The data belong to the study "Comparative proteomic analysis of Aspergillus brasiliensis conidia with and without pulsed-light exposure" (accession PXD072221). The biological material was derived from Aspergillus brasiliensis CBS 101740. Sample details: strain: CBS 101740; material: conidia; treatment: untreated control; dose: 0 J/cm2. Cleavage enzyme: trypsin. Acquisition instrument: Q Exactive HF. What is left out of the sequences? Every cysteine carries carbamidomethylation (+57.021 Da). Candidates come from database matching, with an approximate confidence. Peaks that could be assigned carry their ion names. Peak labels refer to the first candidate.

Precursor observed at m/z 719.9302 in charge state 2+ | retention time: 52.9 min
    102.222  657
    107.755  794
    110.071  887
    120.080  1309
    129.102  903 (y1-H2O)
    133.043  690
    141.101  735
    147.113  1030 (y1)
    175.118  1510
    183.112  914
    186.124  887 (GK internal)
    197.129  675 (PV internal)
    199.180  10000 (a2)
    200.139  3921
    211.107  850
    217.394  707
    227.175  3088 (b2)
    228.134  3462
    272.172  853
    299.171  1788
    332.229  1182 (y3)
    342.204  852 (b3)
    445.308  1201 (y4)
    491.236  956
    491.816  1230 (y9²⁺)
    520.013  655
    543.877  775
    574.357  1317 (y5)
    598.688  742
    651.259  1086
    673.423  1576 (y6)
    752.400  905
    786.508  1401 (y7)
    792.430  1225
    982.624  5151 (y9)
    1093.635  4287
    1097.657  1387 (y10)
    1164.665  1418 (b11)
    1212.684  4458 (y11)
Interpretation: LIDDPVLVEIGKK (99%)
PTMs: none
Calculated mass: 1437.8443 Da
Error: +1.1 ppm
Intensity explained: 56%
Backbone bonds with an ion: 10 of 12
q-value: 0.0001
Species: Aspergillus brasiliensis
Observed mass: 1437.846 Da
Residues whose order the peaks leave open: P5-V6